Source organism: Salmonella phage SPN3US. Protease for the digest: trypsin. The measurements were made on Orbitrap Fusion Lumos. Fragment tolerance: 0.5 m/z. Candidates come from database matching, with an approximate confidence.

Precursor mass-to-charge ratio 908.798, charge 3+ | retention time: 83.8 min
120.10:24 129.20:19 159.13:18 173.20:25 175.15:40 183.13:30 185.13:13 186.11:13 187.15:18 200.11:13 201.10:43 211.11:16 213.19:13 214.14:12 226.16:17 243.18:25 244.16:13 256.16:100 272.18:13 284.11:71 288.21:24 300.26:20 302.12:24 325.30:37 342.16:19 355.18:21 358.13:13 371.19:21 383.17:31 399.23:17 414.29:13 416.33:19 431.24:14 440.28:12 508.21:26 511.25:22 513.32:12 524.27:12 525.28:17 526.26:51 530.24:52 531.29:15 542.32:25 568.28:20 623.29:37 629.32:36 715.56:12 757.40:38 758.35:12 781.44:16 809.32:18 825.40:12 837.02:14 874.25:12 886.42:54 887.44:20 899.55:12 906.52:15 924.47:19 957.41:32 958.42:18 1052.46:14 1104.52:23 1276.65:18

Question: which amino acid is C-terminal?
Arginine, symbol R.

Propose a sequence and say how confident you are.
SLVNQPDAVGAPINAGDFAEQVDQIR (fairly high)

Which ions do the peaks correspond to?
y_1: 175.15
y_2: 288.21
y_3: 416.33
y_15++: 837.02
b_2: 201.10
b_3: 300.26
b_4: 414.29
b_5: 542.32
b_8: 825.40
b_9: 924.47
b_11: 1052.46
y_3-NH3: 399.23
y_4-H2O: 513.32
b_2-H2O: 183.13
b_5-H2O: 524.27
b_5-NH3: 525.28
b_9-H2O: 906.52
b_15-H2O++: 715.56
a_2: 173.20
a_3: 272.18
Imm-F: 120.10

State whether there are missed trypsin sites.
No.

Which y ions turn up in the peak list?
y1, y2, y3 and y15.